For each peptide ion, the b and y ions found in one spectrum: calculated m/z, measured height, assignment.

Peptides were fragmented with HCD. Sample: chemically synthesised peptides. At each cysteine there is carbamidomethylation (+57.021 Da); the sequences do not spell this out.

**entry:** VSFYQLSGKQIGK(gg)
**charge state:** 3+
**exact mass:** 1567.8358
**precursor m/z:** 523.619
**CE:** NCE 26
mz, intensity, annotation
187.11, 380, b2
261.16, 190, y1
318.18, 380, y2
334.18, 30, b3
372.72, 20, y6++
416.24, 60, y7++
431.26, 90, y3
472.78, 70, y8++
497.24, 20, b4
536.81, 140, y9++
559.32, 30, y4
569.80, 50, b10++
618.34, 380, y10++
625.30, 60, b5
626.34, 10, b11++
654.85, 20, b12++
687.41, 50, y5
691.88, 809, y11++
735.39, 999, y12++
738.38, 40, b6
744.44, 210, y6
825.41, 10, b7
831.47, 390, y7
944.55, 250, y8
1010.53, 20, b9
1072.61, 50, y9
1138.59, 50, b10
1235.67, 20, y10

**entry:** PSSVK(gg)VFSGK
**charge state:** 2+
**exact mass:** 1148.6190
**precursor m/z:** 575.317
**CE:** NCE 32
mz, intensity, annotation
147.11, 599, y1
185.09, 430, b2
204.13, 310, y2
291.17, 370, y3
438.23, 629, y4
526.79, 90, y9++
537.30, 420, y5
613.33, 290, b5
712.40, 200, b6
779.44, 519, y6
859.47, 130, b7
878.51, 240, y7
965.54, 669, y8
1052.57, 999, y9

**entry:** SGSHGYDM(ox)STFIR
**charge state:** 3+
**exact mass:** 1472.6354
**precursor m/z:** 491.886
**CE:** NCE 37
mz, intensity, annotation
145.06, 120, b2
175.12, 719, y1
218.14, 20, y3++
288.20, 420, y2
352.64, 110, b7++
369.15, 180, b4
426.17, 200, b5
435.27, 999, y3
536.32, 559, y4
589.24, 150, b6
623.35, 549, y5
704.26, 639, b7
851.30, 30, b8

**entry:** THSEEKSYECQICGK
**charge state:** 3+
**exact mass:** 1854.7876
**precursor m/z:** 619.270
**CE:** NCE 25
mz, intensity, annotation
204.13, 53, y2
239.11, 473, b2
364.16, 105, y3
701.31, 53, y11++
765.34, 105, y6
765.83, 53, y12++
809.35, 999, y13++
894.38, 53, y7